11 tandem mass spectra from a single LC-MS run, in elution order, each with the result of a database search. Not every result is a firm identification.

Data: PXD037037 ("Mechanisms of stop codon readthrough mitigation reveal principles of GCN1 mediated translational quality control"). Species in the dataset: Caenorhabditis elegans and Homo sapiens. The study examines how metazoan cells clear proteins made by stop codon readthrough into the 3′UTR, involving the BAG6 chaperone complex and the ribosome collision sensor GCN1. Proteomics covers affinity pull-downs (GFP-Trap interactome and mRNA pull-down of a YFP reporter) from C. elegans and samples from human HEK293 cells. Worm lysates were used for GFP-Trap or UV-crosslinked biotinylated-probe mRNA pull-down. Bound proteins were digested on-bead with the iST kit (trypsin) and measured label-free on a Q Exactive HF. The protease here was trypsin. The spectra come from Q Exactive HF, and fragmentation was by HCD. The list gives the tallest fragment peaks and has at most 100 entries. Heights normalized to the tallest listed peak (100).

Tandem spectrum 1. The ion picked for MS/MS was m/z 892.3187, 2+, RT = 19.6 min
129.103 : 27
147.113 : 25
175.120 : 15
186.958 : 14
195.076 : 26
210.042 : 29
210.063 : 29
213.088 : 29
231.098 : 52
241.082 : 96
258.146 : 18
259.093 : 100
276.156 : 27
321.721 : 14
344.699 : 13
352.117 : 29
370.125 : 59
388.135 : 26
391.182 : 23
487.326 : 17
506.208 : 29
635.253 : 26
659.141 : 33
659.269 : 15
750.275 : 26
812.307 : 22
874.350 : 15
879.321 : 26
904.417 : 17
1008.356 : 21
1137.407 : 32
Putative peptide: EEEEEEEEDEDDEK via the M+1 peak
Est. probability: 99%
Precursor neutral mass: 1782.623 Da (M+1 peak)
Residues whose order the peaks leave open: none
Peak labels: 129.103 = y(1)-H2O, 147.113 = y(1), 231.098 = a(2), 241.082 = b(2)-H2O, 258.146 = y(2)-H2O, 259.093 = b(2), 276.156 = y(2), 370.125 = b(3)-H2O, 388.135 = b(3), 391.182 = y(3), 506.208 = y(4), 635.253 = y(5), 750.275 = y(6), 879.321 = y(7), 1008.356 = y(8), 1137.407 = y(9)

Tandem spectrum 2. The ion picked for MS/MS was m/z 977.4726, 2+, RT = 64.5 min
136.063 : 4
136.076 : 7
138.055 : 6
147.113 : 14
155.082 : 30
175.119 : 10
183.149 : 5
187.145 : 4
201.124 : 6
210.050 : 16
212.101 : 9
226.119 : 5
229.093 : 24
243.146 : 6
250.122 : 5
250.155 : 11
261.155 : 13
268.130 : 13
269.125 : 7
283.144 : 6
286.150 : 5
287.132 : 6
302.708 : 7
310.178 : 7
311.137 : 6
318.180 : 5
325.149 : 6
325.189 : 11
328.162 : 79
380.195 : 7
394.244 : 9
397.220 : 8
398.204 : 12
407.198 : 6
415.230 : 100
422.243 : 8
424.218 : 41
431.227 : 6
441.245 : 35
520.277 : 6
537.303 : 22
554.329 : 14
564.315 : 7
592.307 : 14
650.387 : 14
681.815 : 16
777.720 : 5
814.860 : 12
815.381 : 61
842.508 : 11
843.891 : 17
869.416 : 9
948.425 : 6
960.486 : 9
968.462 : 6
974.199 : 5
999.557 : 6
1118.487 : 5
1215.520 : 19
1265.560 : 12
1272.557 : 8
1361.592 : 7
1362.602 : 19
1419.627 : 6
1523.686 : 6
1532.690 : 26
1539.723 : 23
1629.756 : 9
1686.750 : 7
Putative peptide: GPLGPP[Oxidation]GPP[Oxidation]GPEGPNGEPGNK
Est. probability: 70%
Runners-up: something else (prob. 30%)
Precursor neutral mass: 1952.931 Da
Peak labels: 147.113 = y(1), 155.082 = b(2), 212.101 = internal PN, 243.146 = y(2)-H2O, 250.155 = b(3)-H2O, 261.155 = y(2), 268.130 = internal GPP[Oxidation], 269.125 = internal GPN, 318.180 = y(3), 325.149 = internal GPP[Oxidation]G, 325.189 = b(4), 394.244 = a(5), 397.220 = y(4)-H2O, 398.204 = y(4)-NH3, 415.230 = y(4), 422.243 = b(5), 564.315 = a(7), 592.307 = b(7), 681.815 = y(14)(2+), 815.381 = y(17)(2+), 843.891 = y(18)(2+), 869.416 = y(9), 968.462 = precursor-H2O(2+), 1265.560 = y(13), 1362.602 = y(14), 1419.627 = y(15), 1532.690 = y(16), 1539.723 = b(17), 1629.756 = y(17), 1686.750 = y(18)

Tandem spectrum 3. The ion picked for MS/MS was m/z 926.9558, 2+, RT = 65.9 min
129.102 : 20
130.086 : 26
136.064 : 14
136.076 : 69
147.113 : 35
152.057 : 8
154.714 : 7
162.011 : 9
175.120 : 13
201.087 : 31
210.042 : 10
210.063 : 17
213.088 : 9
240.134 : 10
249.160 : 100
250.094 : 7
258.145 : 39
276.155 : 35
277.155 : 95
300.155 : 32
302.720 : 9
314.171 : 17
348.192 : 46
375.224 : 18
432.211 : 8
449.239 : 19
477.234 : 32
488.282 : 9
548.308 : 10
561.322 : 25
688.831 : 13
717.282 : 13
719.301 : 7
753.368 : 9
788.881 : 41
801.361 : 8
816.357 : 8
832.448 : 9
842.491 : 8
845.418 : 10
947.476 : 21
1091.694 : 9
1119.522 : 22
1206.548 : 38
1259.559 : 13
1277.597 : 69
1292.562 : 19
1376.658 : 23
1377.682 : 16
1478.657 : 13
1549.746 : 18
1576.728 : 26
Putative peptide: YLAEVASGDDRN[Deamidated]SVVEK
Est. probability: 99%
Error: +6.5 ppm
Precursor neutral mass: 1851.897 Da
Residues whose order the peaks leave open: G8-D9, R11-N12, S13-V14
Peak labels: 129.102 = y(1)-H2O, 130.086 = y(1)-NH3, 136.076 = imm(Y), 147.113 = y(1), 201.087 = internal AE, 249.160 = a(2), 258.145 = y(2)-H2O, 276.155 = y(2), 277.155 = b(2), 300.155 = internal AEV, 314.171 = internal LAE, 348.192 = b(3), 375.224 = y(3), 449.239 = a(4), 477.234 = b(4), 561.322 = y(5), 688.831 = y(13)(2+), 753.368 = y(14)(2+), 788.881 = y(15)(2+), 832.448 = y(7), 845.418 = y(16)(2+), 947.476 = y(8), 1119.522 = y(10), 1206.548 = y(11), 1277.597 = y(12), 1292.562 = b(12), 1376.658 = y(13), 1478.657 = b(14), 1576.728 = y(15)

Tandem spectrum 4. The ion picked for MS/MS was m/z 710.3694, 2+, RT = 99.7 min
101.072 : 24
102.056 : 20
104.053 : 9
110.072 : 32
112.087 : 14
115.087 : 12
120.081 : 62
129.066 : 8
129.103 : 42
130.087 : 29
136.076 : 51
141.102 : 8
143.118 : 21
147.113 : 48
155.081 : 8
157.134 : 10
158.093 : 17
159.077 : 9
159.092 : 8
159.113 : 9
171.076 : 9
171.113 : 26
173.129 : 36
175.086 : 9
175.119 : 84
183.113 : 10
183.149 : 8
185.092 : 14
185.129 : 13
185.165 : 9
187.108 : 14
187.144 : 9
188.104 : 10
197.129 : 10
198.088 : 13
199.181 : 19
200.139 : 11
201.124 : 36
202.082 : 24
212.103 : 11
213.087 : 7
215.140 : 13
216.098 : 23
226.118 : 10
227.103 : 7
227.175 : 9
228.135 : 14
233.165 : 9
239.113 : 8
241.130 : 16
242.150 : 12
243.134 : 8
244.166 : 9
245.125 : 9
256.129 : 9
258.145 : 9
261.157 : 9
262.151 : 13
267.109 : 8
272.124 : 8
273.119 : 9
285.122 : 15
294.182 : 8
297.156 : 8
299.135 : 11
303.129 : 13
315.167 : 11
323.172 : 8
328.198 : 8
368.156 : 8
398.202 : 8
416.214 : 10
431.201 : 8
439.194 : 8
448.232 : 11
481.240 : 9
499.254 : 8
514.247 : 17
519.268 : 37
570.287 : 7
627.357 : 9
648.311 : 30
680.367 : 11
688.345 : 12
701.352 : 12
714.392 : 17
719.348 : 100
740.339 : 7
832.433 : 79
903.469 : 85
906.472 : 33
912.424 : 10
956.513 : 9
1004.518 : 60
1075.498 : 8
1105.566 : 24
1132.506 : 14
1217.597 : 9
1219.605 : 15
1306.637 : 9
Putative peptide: LSNTTAIAEAWSR
Est. probability: 99%
Error: +6.2 ppm
Precursor neutral mass: 1418.724 Da
Residues whose order the peaks leave open: none
Peak labels: 102.056 = imm(E), 112.087 = imm(R-NH3), 157.134 = internal AI-CO, 158.093 = y(1)-NH3, 159.092 = imm(W), 173.129 = a(2), 175.119 = y(1), 183.113 = b(2)-H2O, 185.129 = internal AI, 188.104 = internal NT-CO, 198.088 = internal NT-H2O, 201.124 = b(2), 202.082 = internal SN, 216.098 = internal NT, 245.125 = y(2)-NH3, 262.151 = y(2), 272.124 = internal AEA, 285.122 = internal SNT-H2O, 297.156 = b(3)-H2O, 303.129 = internal SNT, 315.167 = b(3), 398.202 = b(4)-H2O, 416.214 = b(4), 431.201 = y(3)-NH3, 448.232 = y(3), 499.254 = b(5)-H2O, 519.268 = y(4), 570.287 = b(6)-H2O, 648.311 = y(5), 719.348 = y(6), 832.433 = y(7), 903.469 = y(8), 1004.518 = y(9), 1105.566 = y(10), 1219.605 = y(11), 1306.637 = y(12)

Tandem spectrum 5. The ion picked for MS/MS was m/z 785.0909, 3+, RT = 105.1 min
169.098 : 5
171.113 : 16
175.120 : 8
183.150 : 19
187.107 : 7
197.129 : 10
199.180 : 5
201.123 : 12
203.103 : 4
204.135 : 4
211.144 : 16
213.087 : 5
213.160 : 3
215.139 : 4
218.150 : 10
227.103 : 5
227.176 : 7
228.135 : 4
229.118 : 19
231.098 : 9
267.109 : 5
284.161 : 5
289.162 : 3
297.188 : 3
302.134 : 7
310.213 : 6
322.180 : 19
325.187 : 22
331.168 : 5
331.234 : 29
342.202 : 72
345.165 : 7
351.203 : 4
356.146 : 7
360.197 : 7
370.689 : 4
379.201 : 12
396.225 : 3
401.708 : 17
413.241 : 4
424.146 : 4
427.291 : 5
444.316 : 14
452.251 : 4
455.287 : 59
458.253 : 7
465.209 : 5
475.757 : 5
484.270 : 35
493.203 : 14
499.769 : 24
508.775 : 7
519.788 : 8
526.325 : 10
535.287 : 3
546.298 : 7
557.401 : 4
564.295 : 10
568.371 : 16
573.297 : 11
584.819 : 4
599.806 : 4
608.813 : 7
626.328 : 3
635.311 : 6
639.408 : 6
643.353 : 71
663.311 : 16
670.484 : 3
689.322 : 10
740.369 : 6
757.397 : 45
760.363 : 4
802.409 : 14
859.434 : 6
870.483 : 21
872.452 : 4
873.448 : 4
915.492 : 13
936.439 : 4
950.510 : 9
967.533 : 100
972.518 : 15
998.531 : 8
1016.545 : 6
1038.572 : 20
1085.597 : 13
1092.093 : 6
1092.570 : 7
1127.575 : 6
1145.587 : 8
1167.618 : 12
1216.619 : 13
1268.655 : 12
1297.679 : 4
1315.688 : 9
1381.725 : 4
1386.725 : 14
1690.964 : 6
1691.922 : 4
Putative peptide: VAPEEHPVLLTEAPLNPK[Carboxymethyl]ANR
Est. probability: 75%
Runners-up: something else (prob. 25%)
Precursor neutral mass: 2352.251 Da
Peak labels: 169.098 = internal AP, 171.113 = b(2), 175.120 = y(1), 183.150 = internal PL-CO, 197.129 = internal PV, 199.180 = internal LL-CO, 203.103 = internal TE-CO, 211.144 = internal PL, 213.087 = internal TE-H2O, 213.160 = internal VL, 215.139 = internal LT, 227.103 = internal PE, 227.176 = internal LL, 228.135 = internal LN, 231.098 = internal TE, 267.109 = internal EH, 284.161 = internal PK[Carboxymethyl], 289.162 = y(2), 302.134 = internal TEA, 310.213 = internal PVL, 322.180 = y(5)(2+), 325.187 = internal PLN, 356.146 = internal PEE, 360.197 = y(3), 370.689 = y(6)-NH3(2+), 379.201 = y(6)(2+), 396.225 = internal APLN, 427.291 = internal VLLT, 475.757 = y(8)-NH3(2+), 484.270 = y(8)(2+), 493.203 = internal PEEH, 519.788 = y(9)(2+), 546.298 = y(4), 584.819 = b(11)-H2O(2+), 626.328 = y(5)-NH3, 635.311 = a(6), 643.353 = y(5), 663.311 = b(6), 689.322 = internal PEEHPV, 740.369 = y(6)-NH3, 757.397 = y(6), 760.363 = b(7), 859.434 = b(8), 870.483 = y(7), 950.510 = y(8)-NH3, 967.533 = y(8), 972.518 = b(9), 1038.572 = y(9), 1085.597 = b(10), 1167.618 = y(10), 1268.655 = y(11), 1297.679 = b(12)-H2O, 1315.688 = b(12), 1386.725 = b(13), 1690.964 = y(15)

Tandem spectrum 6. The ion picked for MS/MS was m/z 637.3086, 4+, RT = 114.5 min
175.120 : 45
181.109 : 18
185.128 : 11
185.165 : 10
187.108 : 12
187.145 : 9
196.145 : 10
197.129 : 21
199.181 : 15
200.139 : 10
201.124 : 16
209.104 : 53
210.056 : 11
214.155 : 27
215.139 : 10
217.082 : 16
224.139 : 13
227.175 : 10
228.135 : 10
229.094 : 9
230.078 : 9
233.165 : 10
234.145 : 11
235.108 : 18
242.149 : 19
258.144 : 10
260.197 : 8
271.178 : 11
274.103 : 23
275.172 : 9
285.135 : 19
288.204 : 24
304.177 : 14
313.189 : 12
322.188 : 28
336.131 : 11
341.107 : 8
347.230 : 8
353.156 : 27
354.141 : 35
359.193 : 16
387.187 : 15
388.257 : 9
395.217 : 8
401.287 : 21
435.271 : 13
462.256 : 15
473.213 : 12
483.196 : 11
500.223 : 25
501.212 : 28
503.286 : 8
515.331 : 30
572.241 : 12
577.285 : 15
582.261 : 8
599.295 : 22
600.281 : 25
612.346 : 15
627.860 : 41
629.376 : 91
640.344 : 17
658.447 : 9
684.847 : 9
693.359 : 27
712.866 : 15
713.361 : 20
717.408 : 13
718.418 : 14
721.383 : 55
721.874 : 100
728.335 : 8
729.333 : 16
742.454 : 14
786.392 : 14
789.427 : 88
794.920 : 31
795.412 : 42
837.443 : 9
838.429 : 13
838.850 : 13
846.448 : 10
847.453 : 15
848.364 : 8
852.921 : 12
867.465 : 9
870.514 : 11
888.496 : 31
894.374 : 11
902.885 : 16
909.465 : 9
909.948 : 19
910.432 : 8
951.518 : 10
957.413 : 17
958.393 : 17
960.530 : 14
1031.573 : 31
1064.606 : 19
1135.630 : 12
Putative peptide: TNHFVEGGDFGN[Deamidated]REDQINNLLR
Est. probability: 90%
Runners-up: TN[Deamidated]HFVEGGDFGNREDQINNLLR (prob. 5%)
The site of the modification is ambiguous.
Error: +4.2 ppm
Precursor neutral mass: 2545.205 Da
Residues whose order the peaks leave open: T1-H3, N12-D15
Peak labels for the leading candidate: 175.120 = y(1), 230.078 = internal GGD, 271.178 = y(2)-NH3, 288.204 = y(2), 336.131 = b(3)-NH3, 353.156 = b(3), 401.287 = y(3), 483.196 = b(4)-NH3, 500.223 = b(4), 515.331 = y(4), 572.241 = b(11)-H2O(2+), 582.261 = b(5)-NH3, 599.295 = b(5), 612.346 = y(5)-NH3, 629.376 = y(5), 684.847 = y(11)-NH3(2+), 693.359 = y(11)(2+), 712.866 = y(12)-H2O(2+), 713.361 = y(12)-NH3(2+), 721.874 = y(12)(2+), 728.335 = b(6), 742.454 = y(6), 786.392 = y(13)-H2O(2+), 795.412 = y(13)(2+), 838.850 = b(15)(2+), 852.921 = y(14)(2+), 870.514 = y(7), 894.374 = b(16)-NH3(2+), 902.885 = b(16)(2+), 909.948 = y(16)(2+), 957.413 = b(9)

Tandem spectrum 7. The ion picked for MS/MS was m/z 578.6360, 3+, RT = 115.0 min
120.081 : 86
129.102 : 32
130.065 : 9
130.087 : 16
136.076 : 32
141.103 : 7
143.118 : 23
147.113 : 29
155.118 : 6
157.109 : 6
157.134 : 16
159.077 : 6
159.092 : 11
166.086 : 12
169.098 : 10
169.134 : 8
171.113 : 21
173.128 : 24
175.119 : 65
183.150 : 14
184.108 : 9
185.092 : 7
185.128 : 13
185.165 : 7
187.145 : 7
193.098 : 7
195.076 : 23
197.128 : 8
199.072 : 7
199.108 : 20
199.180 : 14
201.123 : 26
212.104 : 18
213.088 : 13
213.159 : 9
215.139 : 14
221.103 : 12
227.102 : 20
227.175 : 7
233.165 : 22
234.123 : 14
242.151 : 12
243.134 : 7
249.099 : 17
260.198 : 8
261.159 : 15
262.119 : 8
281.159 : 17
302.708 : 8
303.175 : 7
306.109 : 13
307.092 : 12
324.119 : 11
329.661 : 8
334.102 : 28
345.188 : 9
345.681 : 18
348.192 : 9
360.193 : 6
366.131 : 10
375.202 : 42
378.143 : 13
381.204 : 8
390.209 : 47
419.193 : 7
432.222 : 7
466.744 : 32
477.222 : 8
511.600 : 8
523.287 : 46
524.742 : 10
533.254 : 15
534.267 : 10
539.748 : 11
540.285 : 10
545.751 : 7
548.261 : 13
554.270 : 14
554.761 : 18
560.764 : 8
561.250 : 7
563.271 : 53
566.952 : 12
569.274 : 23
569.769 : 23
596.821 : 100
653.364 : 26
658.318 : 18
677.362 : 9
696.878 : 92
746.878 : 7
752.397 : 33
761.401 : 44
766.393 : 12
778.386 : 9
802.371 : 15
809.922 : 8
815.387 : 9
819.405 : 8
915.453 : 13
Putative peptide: NPESLFLLEETRER via the M+1 peak
Est. probability: 99%
Precursor neutral mass: 1732.886 Da (M+1 peak)
Residues whose order the peaks leave open: T11-E13
Peak labels: 120.081 = imm(F), 157.109 = y(1)-H2O, 175.119 = y(1), 184.108 = a(2), 195.076 = b(2)-NH3, 212.104 = b(2), 281.159 = y(4)(2+), 324.119 = b(3)-NH3, 345.681 = y(5)(2+), 348.192 = internal SLF, 466.744 = y(7)(2+), 523.287 = y(8)(2+), 540.285 = y(13)(3+), 596.821 = y(9)(2+), 653.364 = y(10)(2+), 696.878 = y(11)(2+), 752.397 = y(12)-H2O(2+), 761.401 = y(12)(2+), 802.371 = y(6)-NH3, 809.922 = y(13)(2+), 819.405 = y(6), 915.453 = y(7)-NH3

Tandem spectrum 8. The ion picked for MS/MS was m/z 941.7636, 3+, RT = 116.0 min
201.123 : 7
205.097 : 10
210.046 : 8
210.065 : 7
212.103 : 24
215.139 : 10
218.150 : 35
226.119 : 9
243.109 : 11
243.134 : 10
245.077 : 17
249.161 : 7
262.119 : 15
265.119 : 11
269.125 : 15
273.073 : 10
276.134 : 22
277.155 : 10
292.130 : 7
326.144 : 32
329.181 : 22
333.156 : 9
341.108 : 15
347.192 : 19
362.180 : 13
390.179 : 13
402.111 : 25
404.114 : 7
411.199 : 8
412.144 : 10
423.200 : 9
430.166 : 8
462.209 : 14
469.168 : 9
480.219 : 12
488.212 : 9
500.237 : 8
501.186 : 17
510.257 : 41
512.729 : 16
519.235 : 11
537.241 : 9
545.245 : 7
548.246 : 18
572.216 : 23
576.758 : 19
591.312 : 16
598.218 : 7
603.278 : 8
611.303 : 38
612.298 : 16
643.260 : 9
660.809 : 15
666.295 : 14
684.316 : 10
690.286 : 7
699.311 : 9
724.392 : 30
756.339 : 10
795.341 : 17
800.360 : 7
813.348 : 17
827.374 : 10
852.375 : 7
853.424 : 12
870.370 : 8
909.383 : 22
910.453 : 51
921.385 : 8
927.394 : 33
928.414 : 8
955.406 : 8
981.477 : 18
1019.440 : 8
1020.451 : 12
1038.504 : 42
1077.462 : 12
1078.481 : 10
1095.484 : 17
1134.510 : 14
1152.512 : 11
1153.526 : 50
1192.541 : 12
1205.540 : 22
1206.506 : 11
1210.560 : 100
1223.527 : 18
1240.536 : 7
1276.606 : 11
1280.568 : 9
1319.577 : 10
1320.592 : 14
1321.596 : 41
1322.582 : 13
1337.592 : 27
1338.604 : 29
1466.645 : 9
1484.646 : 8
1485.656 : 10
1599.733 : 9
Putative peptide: GGPGGPGGFEGGPAGAGGFQGN[Deamidated]GAGELTYEAK via the M+1 peak
Est. probability: 90%
Precursor neutral mass: 2822.269 Da (M+1 peak)
Residues whose order the peaks leave open: G1-P3, P13-A14, A31-K32
Peak labels: 201.123 = y(2)-NH3, 205.097 = internal GF, 212.103 = b(3), 215.139 = internal LT, 218.150 = y(2), 226.119 = internal GPA, 243.109 = internal GAGG, 243.134 = internal EL, 262.119 = internal GGF, 265.119 = internal TY, 269.125 = b(4), 276.134 = internal FQ, 326.144 = b(5), 329.181 = y(3)-H2O, 333.156 = internal GFQ, 347.192 = y(3), 390.179 = internal GGFQ, 411.199 = internal PAGAGG, 423.200 = b(6), 462.209 = b(7)-H2O, 480.219 = b(7), 488.212 = internal PGGFE, 510.257 = y(4), 519.235 = b(8)-H2O, 537.241 = b(8), 611.303 = y(5), 660.809 = y(13)-H2O(2+), 666.295 = b(9)-H2O, 684.316 = b(9), 724.392 = y(6), 795.341 = b(10)-H2O, 800.360 = y(16)(2+), 813.348 = b(10), 827.374 = y(17)-NH3(2+), 852.375 = b(11)-H2O, 853.424 = y(7), 870.370 = b(11), 909.383 = b(12)-H2O, 910.453 = y(8), 927.394 = b(12), 981.477 = y(9), 1038.504 = y(10), 1077.462 = b(14)-H2O, 1095.484 = b(14), 1134.510 = b(15)-H2O, 1152.512 = b(15), 1153.526 = y(11), 1192.541 = y(12)-H2O, 1205.540 = b(16)-H2O, 1210.560 = y(12), 1223.527 = b(16), 1240.536 = y(27)-NH3(2+), 1280.568 = b(17), 1319.577 = b(18)-H2O, 1320.592 = y(13)-H2O, 1321.596 = y(13)-NH3, 1337.592 = b(18), 1338.604 = y(13), 1466.645 = b(19)-H2O, 1484.646 = b(19), 1485.656 = b(19) 13C, 1599.733 = y(16)

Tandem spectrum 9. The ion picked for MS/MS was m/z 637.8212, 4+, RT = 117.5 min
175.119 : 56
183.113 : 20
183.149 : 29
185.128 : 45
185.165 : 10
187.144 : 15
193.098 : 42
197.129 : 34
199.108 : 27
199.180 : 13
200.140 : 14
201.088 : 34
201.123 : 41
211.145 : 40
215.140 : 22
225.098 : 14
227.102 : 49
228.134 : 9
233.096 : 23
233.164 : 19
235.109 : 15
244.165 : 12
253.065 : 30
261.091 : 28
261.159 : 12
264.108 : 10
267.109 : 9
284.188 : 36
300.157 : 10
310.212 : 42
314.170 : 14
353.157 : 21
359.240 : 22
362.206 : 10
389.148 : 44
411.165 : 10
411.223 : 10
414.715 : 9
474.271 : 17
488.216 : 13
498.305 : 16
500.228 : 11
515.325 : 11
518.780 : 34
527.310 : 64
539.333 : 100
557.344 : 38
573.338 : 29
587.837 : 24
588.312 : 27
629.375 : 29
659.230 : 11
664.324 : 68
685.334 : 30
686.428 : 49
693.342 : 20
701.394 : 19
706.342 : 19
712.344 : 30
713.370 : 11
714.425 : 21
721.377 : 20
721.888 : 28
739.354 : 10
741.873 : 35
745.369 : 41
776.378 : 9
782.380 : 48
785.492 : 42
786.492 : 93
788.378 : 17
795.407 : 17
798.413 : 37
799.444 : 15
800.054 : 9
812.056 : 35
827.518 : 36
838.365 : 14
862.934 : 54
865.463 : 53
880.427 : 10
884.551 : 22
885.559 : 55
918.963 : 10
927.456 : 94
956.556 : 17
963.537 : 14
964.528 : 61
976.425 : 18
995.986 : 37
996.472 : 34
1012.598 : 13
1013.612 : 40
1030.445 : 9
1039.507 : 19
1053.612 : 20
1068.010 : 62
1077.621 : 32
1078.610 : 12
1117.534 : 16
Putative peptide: IAEVGSHEELISMDREYSNLVR via the M+1 peak
Est. probability: 99%
Precursor neutral mass: 2547.256 Da (M+1 peak)
Residues whose order the peaks leave open: S12-D14, R15-V21
Peak labels: 175.119 = y(1), 185.128 = b(2), 300.157 = internal AEV, 314.170 = b(3), 411.165 = internal GSHE, 518.780 = y(8)(2+), 664.324 = y(16)(3+), 685.334 = y(11)(2+), 693.342 = y(17)(3+), 712.344 = y(18)(3+), 741.873 = y(12)(2+), 745.369 = y(19)(3+), 788.378 = y(20)(3+), 798.413 = y(13)(2+), 812.056 = y(21)(3+), 862.934 = y(14)(2+), 927.456 = y(15)(2+), 995.986 = y(16)(2+), 1039.507 = y(17)(2+), 1068.010 = y(18)(2+), 1117.534 = y(19)(2+)

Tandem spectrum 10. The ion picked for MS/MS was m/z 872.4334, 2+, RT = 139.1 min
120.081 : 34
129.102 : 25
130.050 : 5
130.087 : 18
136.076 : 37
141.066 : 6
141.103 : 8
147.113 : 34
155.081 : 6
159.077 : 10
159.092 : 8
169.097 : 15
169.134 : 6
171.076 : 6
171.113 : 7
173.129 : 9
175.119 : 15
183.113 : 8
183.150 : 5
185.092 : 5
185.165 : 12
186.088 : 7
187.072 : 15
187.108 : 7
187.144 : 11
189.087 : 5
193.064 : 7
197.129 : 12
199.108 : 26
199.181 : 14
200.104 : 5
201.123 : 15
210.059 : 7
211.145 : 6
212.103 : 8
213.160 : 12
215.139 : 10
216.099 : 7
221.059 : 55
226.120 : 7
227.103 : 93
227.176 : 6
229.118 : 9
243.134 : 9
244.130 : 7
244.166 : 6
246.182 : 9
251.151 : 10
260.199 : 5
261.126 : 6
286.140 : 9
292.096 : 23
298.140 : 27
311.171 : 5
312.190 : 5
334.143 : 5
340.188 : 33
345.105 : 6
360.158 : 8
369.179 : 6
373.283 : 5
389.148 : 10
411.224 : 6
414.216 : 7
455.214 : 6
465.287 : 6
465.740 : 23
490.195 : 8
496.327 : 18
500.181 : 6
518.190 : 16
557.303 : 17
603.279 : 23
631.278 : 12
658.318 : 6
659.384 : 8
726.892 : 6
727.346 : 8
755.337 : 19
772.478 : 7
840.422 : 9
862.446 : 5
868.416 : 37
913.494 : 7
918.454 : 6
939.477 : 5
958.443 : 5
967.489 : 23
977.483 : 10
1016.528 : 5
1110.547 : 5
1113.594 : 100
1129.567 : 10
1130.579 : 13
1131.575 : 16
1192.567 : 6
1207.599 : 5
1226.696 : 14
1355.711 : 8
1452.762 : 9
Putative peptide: GM[Dioxidation]APELPEDLYHLVK
Est. probability: 90%
Error: -1.5 ppm
Precursor neutral mass: 1742.852 Da
Residues whose order the peaks leave open: G1-M2, E8-D9, H12-L13
Peak labels: 129.102 = y(1)-H2O, 130.087 = y(1)-NH3, 136.076 = imm(Y), 147.113 = y(1), 193.064 = a(2), 221.059 = b(2), 246.182 = y(2), 292.096 = b(3), 298.140 = internal APE, 340.188 = internal PEL, 389.148 = b(4), 411.224 = internal APEL, 414.216 = internal LYH, 455.214 = internal LPED, 490.195 = a(5), 496.327 = y(4), 500.181 = b(5)-H2O, 518.190 = b(5), 557.303 = y(9)(2+), 603.279 = a(6), 631.278 = b(6), 659.384 = y(5), 726.892 = y(12)(2+), 755.337 = internal PEDLYH, 772.478 = y(6), 1016.528 = y(8), 1113.594 = y(9), 1226.696 = y(10), 1355.711 = y(11), 1452.762 = y(12)

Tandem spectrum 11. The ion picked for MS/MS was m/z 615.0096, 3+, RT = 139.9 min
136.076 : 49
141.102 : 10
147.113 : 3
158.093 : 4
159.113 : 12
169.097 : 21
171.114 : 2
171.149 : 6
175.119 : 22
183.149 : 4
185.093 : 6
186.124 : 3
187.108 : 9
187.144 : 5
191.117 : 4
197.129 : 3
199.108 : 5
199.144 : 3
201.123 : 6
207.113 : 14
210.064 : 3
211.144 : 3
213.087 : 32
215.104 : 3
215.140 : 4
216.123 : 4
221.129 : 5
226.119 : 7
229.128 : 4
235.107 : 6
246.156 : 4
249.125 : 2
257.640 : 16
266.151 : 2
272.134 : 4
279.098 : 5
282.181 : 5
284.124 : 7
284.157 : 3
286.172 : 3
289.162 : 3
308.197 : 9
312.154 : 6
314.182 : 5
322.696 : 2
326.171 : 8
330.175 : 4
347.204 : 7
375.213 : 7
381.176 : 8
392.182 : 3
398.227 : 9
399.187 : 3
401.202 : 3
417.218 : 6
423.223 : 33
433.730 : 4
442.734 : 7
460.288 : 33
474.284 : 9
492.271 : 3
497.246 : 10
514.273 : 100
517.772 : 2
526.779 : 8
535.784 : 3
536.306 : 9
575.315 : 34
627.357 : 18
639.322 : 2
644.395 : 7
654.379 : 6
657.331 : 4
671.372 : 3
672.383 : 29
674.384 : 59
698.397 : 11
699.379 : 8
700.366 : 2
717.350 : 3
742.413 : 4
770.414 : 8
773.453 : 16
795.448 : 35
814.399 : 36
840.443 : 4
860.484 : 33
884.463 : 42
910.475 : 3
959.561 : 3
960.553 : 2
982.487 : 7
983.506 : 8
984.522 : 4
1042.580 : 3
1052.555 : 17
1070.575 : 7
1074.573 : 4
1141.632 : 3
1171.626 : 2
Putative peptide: AFRVPTPDVSVVDLTAR
Est. probability: 99%
Error: +3.8 ppm
Precursor neutral mass: 1842.007 Da
Residues whose order the peaks leave open: A1-R3
Peak labels: 158.093 = y(1)-NH3, 175.119 = y(1), 191.117 = a(2), 229.128 = y(2)-NH3, 246.156 = y(2), 286.172 = b(5)(2+), 312.154 = internal PDV, 330.175 = y(3)-NH3, 347.204 = y(3), 375.213 = b(3), 399.187 = internal PDVS, 401.202 = internal DVSV, 433.730 = b(8)-H2O(2+), 442.734 = b(8)(2+), 460.288 = y(4), 474.284 = b(4), 492.271 = b(9)(2+), 526.779 = b(10)-H2O(2+), 535.784 = b(10)(2+), 575.315 = y(5), 654.379 = b(6)-H2O, 672.383 = b(6), 674.384 = y(6), 773.453 = y(7), 860.484 = y(8), 884.463 = b(8), 959.561 = y(9), 1052.555 = b(10)-H2O, 1074.573 = y(10), 1171.626 = y(11)